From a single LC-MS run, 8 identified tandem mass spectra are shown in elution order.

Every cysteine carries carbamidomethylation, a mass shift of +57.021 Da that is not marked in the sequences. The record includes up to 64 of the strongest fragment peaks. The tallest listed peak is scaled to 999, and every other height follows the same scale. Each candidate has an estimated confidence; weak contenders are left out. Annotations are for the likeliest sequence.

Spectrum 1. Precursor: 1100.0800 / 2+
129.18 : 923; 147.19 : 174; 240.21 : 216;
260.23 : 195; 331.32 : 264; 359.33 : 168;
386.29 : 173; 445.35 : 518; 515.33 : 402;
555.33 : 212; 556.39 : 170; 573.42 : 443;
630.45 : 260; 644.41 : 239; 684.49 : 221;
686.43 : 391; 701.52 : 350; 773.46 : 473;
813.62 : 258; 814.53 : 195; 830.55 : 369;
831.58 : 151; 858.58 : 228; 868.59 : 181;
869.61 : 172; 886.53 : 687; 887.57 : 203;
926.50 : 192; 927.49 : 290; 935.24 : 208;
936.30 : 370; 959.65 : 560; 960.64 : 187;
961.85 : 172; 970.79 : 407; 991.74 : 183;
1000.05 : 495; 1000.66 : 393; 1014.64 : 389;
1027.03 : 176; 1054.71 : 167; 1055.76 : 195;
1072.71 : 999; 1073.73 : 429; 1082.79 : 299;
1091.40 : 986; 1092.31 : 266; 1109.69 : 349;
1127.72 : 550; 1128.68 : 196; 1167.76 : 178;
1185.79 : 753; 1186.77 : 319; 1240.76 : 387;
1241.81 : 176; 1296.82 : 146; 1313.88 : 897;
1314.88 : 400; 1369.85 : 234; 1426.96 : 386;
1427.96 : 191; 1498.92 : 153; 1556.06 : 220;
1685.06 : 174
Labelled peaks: 147.19 is y1 +K, 260.23 is y2 +L, 331.32 is y3 +A, 445.35 is y4 +N, 573.42 is y5 +Q, 701.52 is y6 +Q, 830.55 is y7 +E, 959.65 is y8 +E, 1072.71 is y9 +L, 1185.79 is y10 +I, 1313.88 is y11 +K, 1426.96 is y12 +I, 1556.06 is y13 +E, 1685.06 is y14 +E, 936.30 is y16(2+) +GE, 1000.05 is y17(2+) +K, 386.29 is b4, 515.33 is b5 +E, 644.41 is b6 +E, 773.46 is b7 +E, 886.53 is b8 +I, 1014.64 is b9 +K, 1127.72 is b10 +I, 1240.76 is b11 +L, 1369.85 is b12 +E, 1498.92 is b13 +E, 935.24 is b16(2+) +QQN, 970.79 is b17(2+) +A, 129.18 is y1-H2O, 684.49 is y6-NH3, 813.62 is y7-NH3, 1054.71 is y9-H2O, 1167.76 is y10-H2O, 1296.82 is y11-NH3, 868.59 is b8-H2O, 1109.69 is b10-H2O, 858.58 is a8, 1055.76 is y18-H2O(2+) or y9-NH3, 1091.40 is prec-H2O(2+), 831.58 is y7+i, 887.57 is b8+i, 960.64 is y8+i, 1073.73 is y9+i, 1128.68 is b10+i, 1186.77 is y10+i, 1241.81 is b11+i, 1314.88 is y11+i, 1427.96 is y12+i
Shortlist:
1) AEKGEEEIKILEEQQNALK [0.99]
Precursor error: +1.1 ppm; Explained intensity: 82%; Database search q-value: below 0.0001; Residues whose order the peaks leave open: A1-E2

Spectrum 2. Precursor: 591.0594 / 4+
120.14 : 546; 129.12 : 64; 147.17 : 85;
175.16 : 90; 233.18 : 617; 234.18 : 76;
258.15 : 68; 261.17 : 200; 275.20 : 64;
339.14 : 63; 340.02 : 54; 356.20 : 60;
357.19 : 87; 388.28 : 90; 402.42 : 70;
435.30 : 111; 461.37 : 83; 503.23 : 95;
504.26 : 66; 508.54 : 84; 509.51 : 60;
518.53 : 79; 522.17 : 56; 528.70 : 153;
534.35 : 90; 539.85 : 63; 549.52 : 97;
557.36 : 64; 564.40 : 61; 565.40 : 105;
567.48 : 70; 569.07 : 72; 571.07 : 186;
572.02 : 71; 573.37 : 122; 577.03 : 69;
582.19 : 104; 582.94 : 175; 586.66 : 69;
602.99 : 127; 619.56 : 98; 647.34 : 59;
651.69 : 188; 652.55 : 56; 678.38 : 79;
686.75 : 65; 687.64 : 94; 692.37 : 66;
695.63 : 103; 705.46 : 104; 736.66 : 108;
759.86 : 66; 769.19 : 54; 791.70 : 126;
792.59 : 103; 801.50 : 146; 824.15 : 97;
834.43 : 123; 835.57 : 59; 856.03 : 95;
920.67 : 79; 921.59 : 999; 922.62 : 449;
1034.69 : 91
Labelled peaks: 175.16 is y1 +R, 508.54 is y4 +PHV, 565.40 is y5 +G, 678.38 is y6 +L, 920.67 is y8 +LE, 602.99 is y10(2+) +HM(ox), 651.69 is y11(2+) +P, 736.66 is y13(2+) +VA, 356.20 is b4-H2O, 357.19 is b4-NH3, 503.23 is b5-H2O, 275.20 is a3, 534.35 is y9(2+) or y14(3+), 586.66 is prec-H2O(4+), 120.14 is imm. F
Shortlist:
1) QSSAFLQQVAPHM(ox)LELGPHVR [0.99]
Precursor error: +1.1 ppm; Explained intensity: 23%; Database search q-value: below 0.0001; Residues whose order the peaks leave open: Q1-Q8, V9-A10, H12-M13, L14-E15, P18-V20

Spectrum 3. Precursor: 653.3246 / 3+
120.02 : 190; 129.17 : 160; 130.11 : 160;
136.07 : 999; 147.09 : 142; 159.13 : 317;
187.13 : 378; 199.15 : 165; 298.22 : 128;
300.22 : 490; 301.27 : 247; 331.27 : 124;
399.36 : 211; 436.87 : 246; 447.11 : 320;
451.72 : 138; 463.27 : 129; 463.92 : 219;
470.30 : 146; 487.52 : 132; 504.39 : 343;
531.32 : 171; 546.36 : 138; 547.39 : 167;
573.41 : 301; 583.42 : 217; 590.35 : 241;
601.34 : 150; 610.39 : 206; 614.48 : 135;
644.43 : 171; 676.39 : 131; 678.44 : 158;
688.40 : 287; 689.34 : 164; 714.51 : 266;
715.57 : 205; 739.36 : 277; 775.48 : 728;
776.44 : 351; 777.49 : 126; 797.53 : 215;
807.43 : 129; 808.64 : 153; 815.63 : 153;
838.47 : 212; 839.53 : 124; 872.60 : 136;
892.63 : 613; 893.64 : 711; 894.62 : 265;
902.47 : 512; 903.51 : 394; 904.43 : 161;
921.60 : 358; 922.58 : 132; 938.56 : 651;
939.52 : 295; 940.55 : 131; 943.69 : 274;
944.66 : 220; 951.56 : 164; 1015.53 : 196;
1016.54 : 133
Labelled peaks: 147.09 is y1 +K, 463.27 is y4 +DNS, 739.36 is y6 +EM(ox), 902.47 is y7 +Y, 1015.53 is y8 +L, 504.39 is b4, 601.34 is b5 +P, 714.51 is b6 +L, 815.63 is b7 +T, 943.69 is b8 +Q, 129.17 is y1-H2O, 331.27 is y3-NH3, 583.42 is b5-H2O, 573.41 is a5, 610.39 is y5 or b10(2+), 120.02 is imm. F, 136.07 is imm. Y, 1016.54 is y8+i
Shortlist:
1) KLDFPLTQLYEM(ox)DNSK [0.99]
Precursor error: +0.9 ppm; Explained intensity: 29%; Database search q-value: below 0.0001; Residues whose order the peaks leave open: K1-F4, E11-M12, D13-S15

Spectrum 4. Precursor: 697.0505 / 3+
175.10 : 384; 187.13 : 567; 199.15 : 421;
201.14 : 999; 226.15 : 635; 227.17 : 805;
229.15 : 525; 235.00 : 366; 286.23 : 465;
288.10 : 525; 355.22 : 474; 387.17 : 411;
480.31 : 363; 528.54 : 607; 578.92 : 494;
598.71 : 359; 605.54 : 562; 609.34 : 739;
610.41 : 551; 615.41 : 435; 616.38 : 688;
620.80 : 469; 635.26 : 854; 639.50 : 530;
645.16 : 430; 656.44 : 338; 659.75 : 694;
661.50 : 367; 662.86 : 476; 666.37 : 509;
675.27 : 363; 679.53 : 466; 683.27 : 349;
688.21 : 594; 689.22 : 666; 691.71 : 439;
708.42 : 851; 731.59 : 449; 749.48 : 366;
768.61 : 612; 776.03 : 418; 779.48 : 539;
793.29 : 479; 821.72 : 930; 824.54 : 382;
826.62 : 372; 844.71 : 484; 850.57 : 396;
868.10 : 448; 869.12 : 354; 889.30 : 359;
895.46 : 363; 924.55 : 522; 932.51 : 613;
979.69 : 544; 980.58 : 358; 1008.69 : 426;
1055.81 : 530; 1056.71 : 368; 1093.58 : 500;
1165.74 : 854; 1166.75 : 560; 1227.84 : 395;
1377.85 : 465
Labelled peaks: 175.10 is y1 +R, 609.34 is y5, 708.42 is y6 +V, 528.54 is y9(2+) +PHL, 578.92 is y10(2+) +T, 1227.84 is y11 +A, 868.10 is y15(2+), 659.75 is y17(3+) +LQ, 227.17 is b2 +LL, 355.22 is b3 +Q, 749.48 is b6 +AWH, 199.15 is a2
Shortlist:
1) LLQAWHIATPHLVSAFER [0.99]
Precursor error: +1.3 ppm; Explained intensity: 20%; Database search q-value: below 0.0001; Residues whose order the peaks leave open: A4-H6, P10-L12, S14-E17

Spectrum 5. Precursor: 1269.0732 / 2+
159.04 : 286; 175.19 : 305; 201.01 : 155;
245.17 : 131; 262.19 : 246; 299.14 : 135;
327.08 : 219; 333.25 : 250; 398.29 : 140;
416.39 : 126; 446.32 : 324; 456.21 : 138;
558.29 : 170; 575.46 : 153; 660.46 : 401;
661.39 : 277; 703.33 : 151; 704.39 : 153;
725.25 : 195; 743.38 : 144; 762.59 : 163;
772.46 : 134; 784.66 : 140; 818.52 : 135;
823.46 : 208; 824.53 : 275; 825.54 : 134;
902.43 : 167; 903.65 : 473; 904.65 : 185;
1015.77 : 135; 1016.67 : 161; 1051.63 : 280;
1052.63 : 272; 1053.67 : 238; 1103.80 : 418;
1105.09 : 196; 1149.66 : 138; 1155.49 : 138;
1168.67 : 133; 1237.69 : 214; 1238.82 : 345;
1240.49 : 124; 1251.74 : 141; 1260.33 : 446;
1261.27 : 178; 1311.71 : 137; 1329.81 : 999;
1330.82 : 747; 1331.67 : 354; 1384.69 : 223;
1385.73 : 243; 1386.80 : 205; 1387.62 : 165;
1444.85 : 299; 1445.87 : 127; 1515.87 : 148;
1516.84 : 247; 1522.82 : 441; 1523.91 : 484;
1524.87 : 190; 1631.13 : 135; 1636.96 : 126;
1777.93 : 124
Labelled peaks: 175.19 is y1 +R, 262.19 is y2 +S, 333.25 is y3 +A, 446.32 is y4 +I, 575.46 is y5 +E, 703.33 is y6 +Q, 903.65 is y8 +SL, 1016.67 is y9 +L, 1103.80 is y10 +S, 1329.81 is y12 +PE, 1444.85 is y13 +D, 1515.87 is y14 +A, 1777.93 is y16 +FD, 245.17 is y2-NH3, 558.29 is y5-NH3, 1311.71 is y12-H2O, 456.21 is b4-H2O, 743.38 is b7-NH3, 1260.33 is prec-H2O(2+), 904.65 is y8+i, 1330.82 is y12+i, 1445.87 is y13+i
Shortlist:
1) GTWEGDNFDADPESLSLQEIASR [0.99]
Precursor error: -1.4 ppm; Explained intensity: 42%; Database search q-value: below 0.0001; Residues whose order the peaks leave open: G1-N7, F8-D9, P12-E13, S16-L17

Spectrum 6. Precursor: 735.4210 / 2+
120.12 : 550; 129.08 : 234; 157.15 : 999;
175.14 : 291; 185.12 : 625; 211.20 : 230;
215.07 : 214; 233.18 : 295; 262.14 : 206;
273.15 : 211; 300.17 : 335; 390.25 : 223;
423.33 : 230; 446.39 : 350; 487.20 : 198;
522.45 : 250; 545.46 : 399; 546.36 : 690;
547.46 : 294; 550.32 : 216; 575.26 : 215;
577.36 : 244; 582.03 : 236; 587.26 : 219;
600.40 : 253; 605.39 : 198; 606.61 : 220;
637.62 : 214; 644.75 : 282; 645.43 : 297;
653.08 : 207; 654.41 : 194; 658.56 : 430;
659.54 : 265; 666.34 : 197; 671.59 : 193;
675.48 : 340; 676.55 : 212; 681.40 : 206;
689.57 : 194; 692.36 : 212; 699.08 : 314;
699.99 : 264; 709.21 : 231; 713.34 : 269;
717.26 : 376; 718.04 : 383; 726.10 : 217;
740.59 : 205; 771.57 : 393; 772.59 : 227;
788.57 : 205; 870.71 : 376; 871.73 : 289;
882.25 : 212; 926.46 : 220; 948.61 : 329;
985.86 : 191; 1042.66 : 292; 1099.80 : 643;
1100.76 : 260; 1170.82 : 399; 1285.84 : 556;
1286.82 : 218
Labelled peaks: 175.14 is y1 +R, 262.14 is y2 +S, 446.39 is y4 +AL, 545.46 is y5 +V, 658.56 is y6 +L, 771.57 is y7 +L, 870.71 is y8 +V, 1042.66 is y10 +GD, 1099.80 is y11 +G, 1170.82 is y12 +A, 1285.84 is y13 +D, 185.12 is b2 +AI, 300.17 is b3 +D, 600.40 is b7, 681.40 is b8-H2O, 157.15 is a2 or y1-H2O, 772.59 is y7+i, 1100.76 is y11+i, 1286.82 is y13+i
Shortlist:
1) AIDAGGDVLLVALSR [0.99]
Precursor error: +1.7 ppm; Explained intensity: 39%; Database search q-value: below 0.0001; Residues whose order the peaks leave open: A1-I2, G6-D7, A12-L13

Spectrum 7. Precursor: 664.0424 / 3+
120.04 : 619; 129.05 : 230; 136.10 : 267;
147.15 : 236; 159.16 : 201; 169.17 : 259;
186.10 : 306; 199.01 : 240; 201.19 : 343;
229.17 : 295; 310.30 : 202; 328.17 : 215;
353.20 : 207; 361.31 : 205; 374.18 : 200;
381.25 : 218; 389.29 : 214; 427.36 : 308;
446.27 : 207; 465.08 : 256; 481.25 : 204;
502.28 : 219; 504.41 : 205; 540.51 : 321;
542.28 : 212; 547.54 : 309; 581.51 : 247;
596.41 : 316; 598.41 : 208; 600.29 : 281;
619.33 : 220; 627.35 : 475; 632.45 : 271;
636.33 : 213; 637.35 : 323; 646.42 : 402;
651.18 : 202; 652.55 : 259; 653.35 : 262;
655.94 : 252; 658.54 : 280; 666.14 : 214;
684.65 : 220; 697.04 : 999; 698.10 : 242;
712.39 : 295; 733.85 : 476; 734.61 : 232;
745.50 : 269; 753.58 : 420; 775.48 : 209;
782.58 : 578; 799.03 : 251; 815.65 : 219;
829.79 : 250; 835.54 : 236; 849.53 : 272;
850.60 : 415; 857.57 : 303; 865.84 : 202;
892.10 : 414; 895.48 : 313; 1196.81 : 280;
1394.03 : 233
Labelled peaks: 159.16 is y3(2+) +AAR, 596.41 is y6 +AHA, 782.58 is y8 +SV, 895.48 is y9 +L, 1196.81 is y12 +STL, 697.04 is y14(2+) +PV, 465.08 is y14(3+), 753.58 is y15(2+) +L, 540.51 is y16(3+) +I, 186.10 is b2 +AN, 598.41 is b6, 733.85 is b15(2+), 169.17 is b2-NH3, 229.17 is a3 or y2-NH3
Shortlist:
1) ANADILPVSTLLSVAHAAAR [0.90]
Precursor error: +2.3 ppm; Explained intensity: 28%; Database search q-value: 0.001; Residues whose order the peaks leave open: A1-N2, A3-D4, P7-V8, S9-L11, S13-V14, H16-A17, A18-R20

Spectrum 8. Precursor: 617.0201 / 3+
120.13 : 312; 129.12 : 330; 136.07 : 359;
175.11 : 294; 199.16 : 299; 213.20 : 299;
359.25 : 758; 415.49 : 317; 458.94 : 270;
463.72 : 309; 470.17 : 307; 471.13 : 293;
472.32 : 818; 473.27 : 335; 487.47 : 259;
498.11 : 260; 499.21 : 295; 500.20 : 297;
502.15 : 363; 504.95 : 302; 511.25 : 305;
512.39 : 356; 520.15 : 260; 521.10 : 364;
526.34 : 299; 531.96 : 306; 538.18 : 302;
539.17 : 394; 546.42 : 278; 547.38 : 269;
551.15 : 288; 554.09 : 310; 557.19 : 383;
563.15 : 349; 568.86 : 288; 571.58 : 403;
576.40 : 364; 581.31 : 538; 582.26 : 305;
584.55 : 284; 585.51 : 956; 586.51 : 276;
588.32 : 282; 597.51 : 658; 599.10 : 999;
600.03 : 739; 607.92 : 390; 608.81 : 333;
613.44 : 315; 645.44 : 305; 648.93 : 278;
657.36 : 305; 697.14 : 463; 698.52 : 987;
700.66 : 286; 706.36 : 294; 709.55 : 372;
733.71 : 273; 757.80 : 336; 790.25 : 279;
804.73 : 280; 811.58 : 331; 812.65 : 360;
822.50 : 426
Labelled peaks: 175.11 is y1 +R, 359.25 is y3 +SP, 472.32 is y4 +I, 585.51 is y5 +L, 698.52 is y6 +L, 811.58 is y7 +L, 706.36 is y14(2+), 538.18 is b5, 576.40 is b12(2+), 520.15 is b11(2+) or b5-H2O, 136.07 is imm. Y, 473.27 is y4+i, 586.51 is y5+i
Shortlist:
1) YTSSVVGGSSLLLLISPR [0.90]
Precursor error: +1.5 ppm; Explained intensity: 26%; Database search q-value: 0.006; Residues whose order the peaks leave open: Y1-S4, V6-L11, S16-P17

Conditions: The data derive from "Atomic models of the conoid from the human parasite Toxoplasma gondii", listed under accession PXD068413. Organism: Toxoplasma gondii. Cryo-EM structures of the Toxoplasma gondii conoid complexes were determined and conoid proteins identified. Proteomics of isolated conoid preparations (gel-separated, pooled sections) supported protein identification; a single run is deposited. The sample was digested using trypsin. Spectra were acquired on Orbitrap Eclipse. Fragment m/z values are accurate only to about 0.5.